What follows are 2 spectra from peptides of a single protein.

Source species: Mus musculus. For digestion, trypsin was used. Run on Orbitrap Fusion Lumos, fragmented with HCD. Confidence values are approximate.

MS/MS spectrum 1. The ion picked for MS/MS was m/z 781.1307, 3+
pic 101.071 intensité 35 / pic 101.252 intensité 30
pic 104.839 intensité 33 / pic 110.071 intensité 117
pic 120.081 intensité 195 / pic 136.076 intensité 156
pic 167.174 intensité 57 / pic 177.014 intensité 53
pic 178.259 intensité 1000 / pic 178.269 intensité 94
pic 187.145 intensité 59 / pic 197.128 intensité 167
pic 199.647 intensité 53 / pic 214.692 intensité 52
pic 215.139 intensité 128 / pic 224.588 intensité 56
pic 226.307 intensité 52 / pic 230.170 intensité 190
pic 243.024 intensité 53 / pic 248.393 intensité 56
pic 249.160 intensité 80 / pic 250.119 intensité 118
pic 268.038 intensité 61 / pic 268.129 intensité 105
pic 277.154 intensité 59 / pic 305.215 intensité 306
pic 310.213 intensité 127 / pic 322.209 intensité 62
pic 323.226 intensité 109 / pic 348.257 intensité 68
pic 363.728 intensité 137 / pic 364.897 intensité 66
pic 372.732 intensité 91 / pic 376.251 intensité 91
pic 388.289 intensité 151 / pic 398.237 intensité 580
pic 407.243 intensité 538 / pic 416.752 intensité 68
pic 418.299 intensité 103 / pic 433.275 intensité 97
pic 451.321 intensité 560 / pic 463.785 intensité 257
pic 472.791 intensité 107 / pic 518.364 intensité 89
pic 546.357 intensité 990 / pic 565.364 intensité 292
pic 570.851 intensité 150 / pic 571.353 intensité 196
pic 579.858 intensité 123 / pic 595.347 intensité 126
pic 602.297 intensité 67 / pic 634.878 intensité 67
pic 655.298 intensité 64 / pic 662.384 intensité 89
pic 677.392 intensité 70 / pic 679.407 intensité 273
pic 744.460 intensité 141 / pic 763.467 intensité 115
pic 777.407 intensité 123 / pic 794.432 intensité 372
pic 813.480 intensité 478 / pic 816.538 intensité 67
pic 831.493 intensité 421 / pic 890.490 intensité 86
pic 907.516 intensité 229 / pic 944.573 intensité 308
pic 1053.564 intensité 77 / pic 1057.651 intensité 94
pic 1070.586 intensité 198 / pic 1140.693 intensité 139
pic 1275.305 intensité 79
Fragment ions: y1 +K[+304.2071] at 451.321, y2 +N at 565.364, y3 +N at 679.407, y4 +D at 794.432, y5 +L at 907.516, y6 +Y at 1070.586, b1 +[+304.2071]-A at 376.251, b2 +G at 433.275, b3 +L at 546.357, b5 +PT at 744.460, b6 +S at 831.493, b7 +L at 944.573, b8 +L at 1057.651, y3-NH3 at 662.384, y4-NH3 at 777.407, y5-NH3 at 890.490, y6-NH3 at 1053.564, b6-H2O at 813.480, b9-H2O at 1140.693, a1 at 348.257, a3 at 518.364, int(LT-CO) at 187.145, int(LT-H2O) at 197.128, int(LT) at 215.139, int(LY-CO) at 249.160, int(LY) at 277.154, Imm-Y at 136.076, whole tag at 305.215
Ranked matches:
- [+304.2071]-AGLPTSLLTLYLDNNK[+304.2071] (confidence 99%)

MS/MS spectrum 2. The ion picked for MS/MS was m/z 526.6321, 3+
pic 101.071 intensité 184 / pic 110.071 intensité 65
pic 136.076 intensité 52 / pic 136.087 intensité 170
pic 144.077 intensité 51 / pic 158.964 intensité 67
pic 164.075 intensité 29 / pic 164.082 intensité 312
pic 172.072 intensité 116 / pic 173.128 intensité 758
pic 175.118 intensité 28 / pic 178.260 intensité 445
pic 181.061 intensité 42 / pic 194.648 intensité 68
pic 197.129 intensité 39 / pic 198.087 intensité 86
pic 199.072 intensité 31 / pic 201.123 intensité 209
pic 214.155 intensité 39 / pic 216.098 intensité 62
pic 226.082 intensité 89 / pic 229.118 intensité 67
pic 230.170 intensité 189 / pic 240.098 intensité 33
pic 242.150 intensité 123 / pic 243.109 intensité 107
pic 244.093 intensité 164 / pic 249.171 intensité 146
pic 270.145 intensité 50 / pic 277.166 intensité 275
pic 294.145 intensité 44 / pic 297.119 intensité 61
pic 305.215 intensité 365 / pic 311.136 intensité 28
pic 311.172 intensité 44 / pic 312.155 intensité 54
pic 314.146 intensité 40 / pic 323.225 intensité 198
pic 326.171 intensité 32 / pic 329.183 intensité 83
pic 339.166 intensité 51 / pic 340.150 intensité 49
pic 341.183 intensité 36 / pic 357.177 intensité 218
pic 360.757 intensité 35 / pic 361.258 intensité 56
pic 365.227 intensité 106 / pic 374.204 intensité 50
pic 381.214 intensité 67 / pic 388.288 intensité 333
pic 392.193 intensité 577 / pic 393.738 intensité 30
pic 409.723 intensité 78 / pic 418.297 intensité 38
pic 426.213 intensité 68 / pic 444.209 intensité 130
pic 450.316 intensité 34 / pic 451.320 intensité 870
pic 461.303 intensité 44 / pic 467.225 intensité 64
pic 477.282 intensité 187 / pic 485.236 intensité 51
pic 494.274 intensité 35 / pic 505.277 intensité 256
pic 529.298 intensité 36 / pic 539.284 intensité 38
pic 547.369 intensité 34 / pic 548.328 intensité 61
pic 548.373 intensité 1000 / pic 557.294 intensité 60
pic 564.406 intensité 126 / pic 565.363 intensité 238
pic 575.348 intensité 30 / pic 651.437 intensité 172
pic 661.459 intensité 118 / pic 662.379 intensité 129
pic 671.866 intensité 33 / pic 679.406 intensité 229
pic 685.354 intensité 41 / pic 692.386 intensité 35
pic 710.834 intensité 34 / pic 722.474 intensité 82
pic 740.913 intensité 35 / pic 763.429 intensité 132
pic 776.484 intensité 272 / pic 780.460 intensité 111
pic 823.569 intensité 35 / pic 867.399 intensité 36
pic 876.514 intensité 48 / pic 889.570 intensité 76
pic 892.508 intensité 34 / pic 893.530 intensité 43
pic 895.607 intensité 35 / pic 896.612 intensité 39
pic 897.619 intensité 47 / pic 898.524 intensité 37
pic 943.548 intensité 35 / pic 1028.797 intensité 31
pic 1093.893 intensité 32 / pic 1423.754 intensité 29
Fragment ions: y1 +K[+304.2071] at 451.320, y2 +N at 565.363, y3 +N at 679.406, y4 +T at 780.460, y5 +L at 893.530, b2 +SL at 201.123, b3 +Q at 329.183, b4 +D at 444.209, b5 +L at 557.294, b6 +Q at 685.354, y3-NH3 at 662.379, y4-NH3 at 763.429, y5-NH3 at 876.514, b3-H2O at 311.172, b3-NH3 at 312.155, b5-H2O at 539.284, a2 at 173.128, a5 at 529.298, int(LQD) at 357.177, int(QDLQ) at 485.236, Imm-Q at 101.071, whole tag at 305.215
Ranked matches:
- SLQDLQLTNNK[+304.2071] (confidence 99%)

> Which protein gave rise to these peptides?
Lumican (Lum, P51885).

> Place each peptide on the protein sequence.
SLQDLQLTNNK (138-148), AGLPTSLLTLYLDNNK (201-216).

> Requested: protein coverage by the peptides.
8% of the protein: 27 of 338 residues.